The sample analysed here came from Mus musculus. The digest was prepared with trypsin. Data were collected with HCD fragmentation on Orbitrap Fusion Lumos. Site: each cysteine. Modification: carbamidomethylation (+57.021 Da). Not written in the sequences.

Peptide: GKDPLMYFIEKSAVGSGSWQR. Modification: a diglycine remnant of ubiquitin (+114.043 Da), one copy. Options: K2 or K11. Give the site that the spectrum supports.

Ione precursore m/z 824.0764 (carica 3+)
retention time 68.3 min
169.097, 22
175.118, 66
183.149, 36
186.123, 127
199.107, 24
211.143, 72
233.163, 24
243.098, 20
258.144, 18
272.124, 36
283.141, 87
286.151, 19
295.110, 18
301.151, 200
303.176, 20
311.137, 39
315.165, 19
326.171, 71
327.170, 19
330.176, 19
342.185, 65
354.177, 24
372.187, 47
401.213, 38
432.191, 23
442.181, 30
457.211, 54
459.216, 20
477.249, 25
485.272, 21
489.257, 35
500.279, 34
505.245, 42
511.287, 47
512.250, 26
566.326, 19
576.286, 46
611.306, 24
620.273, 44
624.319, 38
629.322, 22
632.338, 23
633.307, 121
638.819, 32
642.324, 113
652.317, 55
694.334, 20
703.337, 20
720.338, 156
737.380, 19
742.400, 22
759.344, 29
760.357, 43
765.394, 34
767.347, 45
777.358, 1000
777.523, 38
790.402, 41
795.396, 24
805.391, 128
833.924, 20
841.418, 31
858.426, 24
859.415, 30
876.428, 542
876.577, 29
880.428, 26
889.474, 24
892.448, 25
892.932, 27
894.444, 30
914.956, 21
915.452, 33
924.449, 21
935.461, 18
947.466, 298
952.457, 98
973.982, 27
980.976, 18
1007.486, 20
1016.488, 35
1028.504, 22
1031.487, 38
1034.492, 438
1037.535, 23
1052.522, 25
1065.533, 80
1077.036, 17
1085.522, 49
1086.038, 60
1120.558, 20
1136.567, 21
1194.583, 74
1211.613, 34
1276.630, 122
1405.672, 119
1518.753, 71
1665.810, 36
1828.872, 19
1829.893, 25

It sits on K11: GKDPLMYFIEK[+114.0429]SAVGSGSWQR. What is seen for b2 at 186.123, b3 at 301.151 and b7 at 805.391 fits K11 and does not fit K2.

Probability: 0.99
Peak assignments: 175.118 (y1), 303.176 (y2), 489.257 (y3), 576.286 (y4), 633.307 (y5), 720.338 (y6), 777.358 (y7), 876.428 (y8), 947.466 (y9), 1034.492 (y10), 1276.630 (y11), 638.819 (y11 2+), 1405.672 (y12), 703.337 (y12 2+), 1518.753 (y13), 1665.810 (y14), 1828.872 (y15), 914.956 (y15 2+), 1085.522 (y18 2+), 186.123 (b2), 301.151 (b3), 511.287 (b5), 642.324 (b6), 805.391 (b7), 952.457 (b8), 1065.533 (b9), 1194.583 (b10), 286.151 (y2-NH3), 759.344 (y7-H2O), 858.426 (y8-H2O), 859.415 (y8-NH3), 1016.488 (y10-H2O), 694.334 (y12-H2O 2+), 1028.504 (y17-NH3 2+), 1077.036 (y18-NH3 2+), 169.097 (b2-NH3), 283.141 (b3-H2O), 624.319 (b6-H2O), 183.149 (internal-PL-CO), 211.143 (internal-PL), 258.144 (internal-SAV), 295.110 (internal-MY), 311.137 (internal-YF), 315.165 (internal-SAVG), 326.171 (internal-DPL), 330.176 (internal-K[+114.0429]S), 342.185 (internal-PLM), 354.177 (internal-EK[+114.0429]-H2O), 372.187 (internal-EK[+114.0429]), 401.213 (internal-K[+114.0429]SA), 457.211 (internal-DPLM), 459.216 (internal-EK[+114.0429]S), 485.272 (internal-IEK[+114.0429]), 500.279 (internal-K[+114.0429]SAV), 505.245 (internal-PLMY), 632.338 (internal-FIEK[+114.0429]), 652.317 (internal-PLMYF), 765.394 (internal-PLMYFI), 915.452 (y15 2+ isotope)